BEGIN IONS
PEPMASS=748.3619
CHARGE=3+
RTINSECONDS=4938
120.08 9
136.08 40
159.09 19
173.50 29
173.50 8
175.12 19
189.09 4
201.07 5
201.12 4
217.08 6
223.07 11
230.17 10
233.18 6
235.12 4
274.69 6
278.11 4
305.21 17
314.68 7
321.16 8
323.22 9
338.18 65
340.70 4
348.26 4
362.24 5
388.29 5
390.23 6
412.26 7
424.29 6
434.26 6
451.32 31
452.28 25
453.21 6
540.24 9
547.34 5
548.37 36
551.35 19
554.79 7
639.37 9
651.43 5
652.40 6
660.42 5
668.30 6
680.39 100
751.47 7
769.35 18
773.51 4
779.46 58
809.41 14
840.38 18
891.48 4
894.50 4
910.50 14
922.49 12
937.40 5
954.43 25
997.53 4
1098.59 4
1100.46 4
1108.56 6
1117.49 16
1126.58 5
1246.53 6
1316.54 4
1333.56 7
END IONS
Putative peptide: [TMTpro]-FVEVMSEYNATQSDYR (strong, 90%)
PTMs: a TMTpro tag on the N-terminus
Calculated mass: 2242.0537 Da
Precursor mass error: +4.5 ppm
Cleavages seen: 15 of 15
Protein: Syntaxin-1A (Stx1a, P32851)
Location: 127-142
Species: Rattus norvegicus
Measured neutral mass: 2242.064 Da
Order not fixed by the main ion series: none
Identified fragments: 120.08 imm(F), 136.08 imm(Y), 175.12 y1, 189.09 internal-SE-CO, 217.08 internal-SE, 278.11 internal-YN, 305.21 cleaved tag, 321.16 y2-NH3, 338.18 y2, 424.29 a1, 452.28 b1, 453.21 y3, 540.24 y4, 551.35 b2, 652.40 a3, 668.30 y5, 680.39 b3, 751.47 a4, 769.35 y6, 779.46 b4, 840.38 y7, 910.50 b5, 937.40 y8-NH3, 954.43 y8, 997.53 b6, 1098.59 a7, 1100.46 y9-NH3, 1108.56 b7-H2O, 1117.49 y9, 1126.58 b7, 1246.53 y10, 1316.54 y11-NH3, 1333.56 y11

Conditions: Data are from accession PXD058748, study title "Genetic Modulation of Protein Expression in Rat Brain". Sample from Rattus norvegicus. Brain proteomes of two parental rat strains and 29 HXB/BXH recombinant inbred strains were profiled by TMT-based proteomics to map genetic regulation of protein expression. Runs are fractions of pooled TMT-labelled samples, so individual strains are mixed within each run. Conditions of this sample: material: whole brain. Enzymatic digestion was performed using trypsin. The instrument was Orbitrap Fusion, and the fragmentation method was HCD.